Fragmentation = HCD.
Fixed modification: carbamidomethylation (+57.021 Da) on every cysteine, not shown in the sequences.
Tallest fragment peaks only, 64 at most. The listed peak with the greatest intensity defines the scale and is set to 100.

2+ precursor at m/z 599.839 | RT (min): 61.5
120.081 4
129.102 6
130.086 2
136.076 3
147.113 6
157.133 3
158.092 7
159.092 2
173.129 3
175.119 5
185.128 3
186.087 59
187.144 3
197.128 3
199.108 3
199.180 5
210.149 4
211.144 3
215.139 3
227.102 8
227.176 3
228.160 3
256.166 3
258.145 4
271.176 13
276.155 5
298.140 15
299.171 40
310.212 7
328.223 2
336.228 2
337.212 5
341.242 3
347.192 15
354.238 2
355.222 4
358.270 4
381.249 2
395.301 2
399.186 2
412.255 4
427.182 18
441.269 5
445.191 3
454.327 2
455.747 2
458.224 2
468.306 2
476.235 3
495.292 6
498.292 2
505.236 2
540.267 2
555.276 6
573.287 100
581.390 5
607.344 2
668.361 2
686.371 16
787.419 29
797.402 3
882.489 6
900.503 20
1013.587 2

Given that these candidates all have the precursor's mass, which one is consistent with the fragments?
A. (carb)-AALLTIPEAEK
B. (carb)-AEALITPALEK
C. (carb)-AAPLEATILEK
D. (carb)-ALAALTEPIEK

Candidate A: (carb)-AALLTIPEAEK. Count the b and y ions that match: 12 for A, 2 for B, 4 for C and 4 for D.

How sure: confident, 99%
Labelled peaks: y5 (573.287); b2 (186.087); b3 (299.171); y7 (787.419); y8 (900.503); internal PEAE (427.182); y6 (686.371); y3 (347.192); internal PEA (298.140); a3 (271.176); internal PE (227.102); a2 (158.092); internal LLT-H2O (310.212); y1 (147.113); b5-H2O (495.292); y1-H2O (129.102); y5-H2O (555.276); y8-H2O (882.489); y2 (276.155); internal LL-CO (199.180); y2-H2O (258.145); b4 (412.255); internal LT-CO (187.144); y4 (476.235); internal LL (227.176); internal LT (215.139); internal LT-H2O (197.128); internal AL-CO (157.133); internal AL (185.128); internal IP (211.144); internal PE-CO (199.108); y6-H2O (668.361); y9 (1013.587); internal LLT (328.223); y4-H2O (458.224); y9-H2O++ (498.292); y1-NH3 (130.086)